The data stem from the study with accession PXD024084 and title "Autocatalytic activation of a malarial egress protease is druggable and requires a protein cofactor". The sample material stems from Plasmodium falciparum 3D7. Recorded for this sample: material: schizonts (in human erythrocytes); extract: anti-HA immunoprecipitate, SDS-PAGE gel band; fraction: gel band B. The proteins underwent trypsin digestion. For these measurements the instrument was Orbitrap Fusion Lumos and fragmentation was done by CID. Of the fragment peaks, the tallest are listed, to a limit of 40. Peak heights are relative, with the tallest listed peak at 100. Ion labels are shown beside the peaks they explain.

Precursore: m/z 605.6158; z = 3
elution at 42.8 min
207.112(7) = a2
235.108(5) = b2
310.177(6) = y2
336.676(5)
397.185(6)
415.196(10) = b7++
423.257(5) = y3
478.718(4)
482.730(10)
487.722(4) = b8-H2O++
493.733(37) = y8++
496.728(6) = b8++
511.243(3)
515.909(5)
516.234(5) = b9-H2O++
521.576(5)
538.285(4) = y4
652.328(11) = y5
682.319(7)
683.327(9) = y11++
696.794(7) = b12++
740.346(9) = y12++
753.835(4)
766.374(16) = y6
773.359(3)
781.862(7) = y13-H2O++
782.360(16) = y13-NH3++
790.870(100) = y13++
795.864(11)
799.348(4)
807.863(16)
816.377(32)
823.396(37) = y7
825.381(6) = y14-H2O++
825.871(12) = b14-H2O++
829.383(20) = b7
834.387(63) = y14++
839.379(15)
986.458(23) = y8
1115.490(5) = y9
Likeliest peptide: FSTNHLEYGNNDLYK - very strong, 99%
PTMs: none | Formula: C81H115N21O27 | Monoisotopic mass: 1813.8271 Da | Explained intensity: 77% | Cleavages seen: 12 of 14 | From protein: Ribosome biogenesis protein TSR1, putative (PF3D7_1451900, Q8IKV7) | Protein positions: 557-571